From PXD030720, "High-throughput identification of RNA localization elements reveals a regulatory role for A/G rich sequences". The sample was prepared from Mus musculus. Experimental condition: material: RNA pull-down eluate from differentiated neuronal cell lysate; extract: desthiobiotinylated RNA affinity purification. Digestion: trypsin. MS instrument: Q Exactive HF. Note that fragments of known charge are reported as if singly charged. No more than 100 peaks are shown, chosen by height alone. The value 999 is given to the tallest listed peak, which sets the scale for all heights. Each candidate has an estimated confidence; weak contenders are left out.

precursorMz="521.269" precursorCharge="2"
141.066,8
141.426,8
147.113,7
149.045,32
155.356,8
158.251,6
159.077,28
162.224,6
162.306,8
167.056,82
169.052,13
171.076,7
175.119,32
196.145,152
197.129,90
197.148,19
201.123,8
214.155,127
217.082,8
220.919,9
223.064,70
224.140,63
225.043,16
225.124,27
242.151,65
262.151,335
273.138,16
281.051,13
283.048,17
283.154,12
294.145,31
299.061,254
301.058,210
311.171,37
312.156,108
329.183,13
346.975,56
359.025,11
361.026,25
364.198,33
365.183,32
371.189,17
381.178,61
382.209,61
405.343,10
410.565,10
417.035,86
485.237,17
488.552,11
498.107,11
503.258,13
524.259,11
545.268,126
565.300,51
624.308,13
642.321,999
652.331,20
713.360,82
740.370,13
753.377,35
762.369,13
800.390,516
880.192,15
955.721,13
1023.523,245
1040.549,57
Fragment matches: y1 +R (175.119) | y2 +S (262.151) | y5 +PAD (545.268) | y5++ (273.138) | y6 +P (642.321) | y7 +A (713.360) | y8 +S (800.390) | b2 +QL (242.151) | b3 +S (329.183) | y6-H2O (624.308) | b2-H2O (224.140) | b2-NH3 (225.124) | b3-H2O (311.171) | b3-NH3 (312.156) | b4-H2O (382.209) | a2 (214.155) | int SA-H2O (141.066) | int SA (159.077) | int LS (201.123) | int PPAD (381.178)
Interpretation: QLSAPPADSR 0.99
Intensity explained: 59%
Precursor neutral mass: 1040.523 Da